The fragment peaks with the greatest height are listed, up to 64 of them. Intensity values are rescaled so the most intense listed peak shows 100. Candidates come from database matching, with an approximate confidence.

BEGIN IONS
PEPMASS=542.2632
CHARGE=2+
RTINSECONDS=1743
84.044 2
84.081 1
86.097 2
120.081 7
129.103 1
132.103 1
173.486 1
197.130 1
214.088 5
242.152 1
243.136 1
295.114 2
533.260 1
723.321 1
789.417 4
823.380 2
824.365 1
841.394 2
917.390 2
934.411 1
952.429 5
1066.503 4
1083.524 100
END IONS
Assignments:
1083.524	p
120.081	Imm-F
952.429	b8
789.417	y7
86.097	Imm-L/I
295.114	b2
84.044	Imm-E-H2O
84.081	Imm-K-NH3
723.321	b6
533.260	p-H2O^2+
934.411	b8-H2O
824.365	b7
243.136	y2-NH3
132.103	y1
242.152	y2-H2O
Suggested sequence: FM[Oxidation]KEGNTQI [99%]
Formula: C46H74N12O16S | Theoretical neutral mass: 1082.5066 Da | Error: +4.8 ppm | Bond coverage: 4 of 8 | Neutral mass: 1082.512 Da | Residues the ladder does not order: F1-M2, K3-N6

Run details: Sample organism: Homo sapiens. Conditions of this sample: run type: fraction series; strain: SK-N-MC expressing HLA-A*02:01; material: cells; health: Ewing sarcoma; treatment: untreated; extract: HLA class I peptides (bb7.2 immunoprecipitation); fraction: 4. Protease: none. Spectrometer: Orbitrap Fusion.